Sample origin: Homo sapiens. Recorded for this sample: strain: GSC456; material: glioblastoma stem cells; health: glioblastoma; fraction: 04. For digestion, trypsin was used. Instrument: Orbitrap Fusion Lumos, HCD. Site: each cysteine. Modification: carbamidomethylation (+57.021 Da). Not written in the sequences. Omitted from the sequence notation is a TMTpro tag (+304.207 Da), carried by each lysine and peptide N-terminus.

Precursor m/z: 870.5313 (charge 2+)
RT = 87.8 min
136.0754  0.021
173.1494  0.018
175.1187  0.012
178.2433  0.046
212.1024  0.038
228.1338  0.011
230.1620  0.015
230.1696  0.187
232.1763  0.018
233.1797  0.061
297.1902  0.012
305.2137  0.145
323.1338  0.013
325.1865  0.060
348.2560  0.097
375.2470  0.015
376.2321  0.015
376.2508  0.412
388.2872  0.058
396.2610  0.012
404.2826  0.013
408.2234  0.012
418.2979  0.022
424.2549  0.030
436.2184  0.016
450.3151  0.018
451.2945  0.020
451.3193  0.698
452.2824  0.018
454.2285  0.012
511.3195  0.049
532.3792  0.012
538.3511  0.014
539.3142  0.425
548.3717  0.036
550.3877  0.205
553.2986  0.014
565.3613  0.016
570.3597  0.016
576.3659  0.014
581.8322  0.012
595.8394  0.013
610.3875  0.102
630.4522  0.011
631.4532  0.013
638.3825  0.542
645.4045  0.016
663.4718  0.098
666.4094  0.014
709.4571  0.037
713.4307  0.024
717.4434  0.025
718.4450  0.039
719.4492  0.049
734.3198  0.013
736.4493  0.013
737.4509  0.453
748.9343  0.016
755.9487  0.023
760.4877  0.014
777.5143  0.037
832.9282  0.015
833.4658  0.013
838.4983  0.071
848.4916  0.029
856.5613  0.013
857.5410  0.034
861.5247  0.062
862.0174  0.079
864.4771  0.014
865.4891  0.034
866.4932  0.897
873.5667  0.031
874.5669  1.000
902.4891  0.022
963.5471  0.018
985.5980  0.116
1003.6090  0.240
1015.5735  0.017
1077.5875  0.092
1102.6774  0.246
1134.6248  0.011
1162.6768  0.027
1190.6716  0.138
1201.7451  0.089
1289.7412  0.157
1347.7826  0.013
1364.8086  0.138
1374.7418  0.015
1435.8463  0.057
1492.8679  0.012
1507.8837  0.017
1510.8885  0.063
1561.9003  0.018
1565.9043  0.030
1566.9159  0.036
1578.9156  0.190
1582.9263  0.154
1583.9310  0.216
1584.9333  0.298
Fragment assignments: 136.0754 = immonium Y; 212.1024 = int. PN; 228.1338 = int. NL; 305.2137 = whole tag; 325.1865 = int. PNL; 348.2560 = a1; 376.2508 = b1; 424.2549 = int. PNLV; 451.3193 = y1; 454.2285 = int. EPNL; 511.3195 = a2; 532.3792 = y2-H2O; 539.3142 = b2; 550.3877 = y2; 610.3875 = a3; 638.3825 = b3; 663.4718 = y3; 709.4571 = a4; 737.4509 = b4; 760.4877 = y4-NH3; 777.5143 = y4; 838.4983 = a5; 857.5410 = y5-NH3; 861.5247 = parent-H2O^2; 862.0174 = parent-NH3^2; 866.4932 = b5; 874.5669 = y5; 963.5471 = b6; 985.5980 = y6-H2O; 1003.6090 = y6; 1077.5875 = b7; 1102.6774 = y7; 1162.6768 = a8; 1190.6716 = b8; 1201.7451 = y8; 1289.7412 = b9; 1347.7826 = y9-NH3; 1364.8086 = y9
Top hit: AYVVEPNLVK, firm, 99%
Molecular formula: C69[13C]14H136N14[15N]4O21; Precursor mass error: +0.1 ppm; Share of listed intensity explained: 75%; Bonds covered: 9 of 9; From protein: GPI-N-acetylgalactosamine transferase PGAP4 (PGAP4, Q9BRR3); Location: 377-386; Protein's organism: Homo sapiens; Neutral mass: 1739.048 Da; Order not fixed by the main ion series: none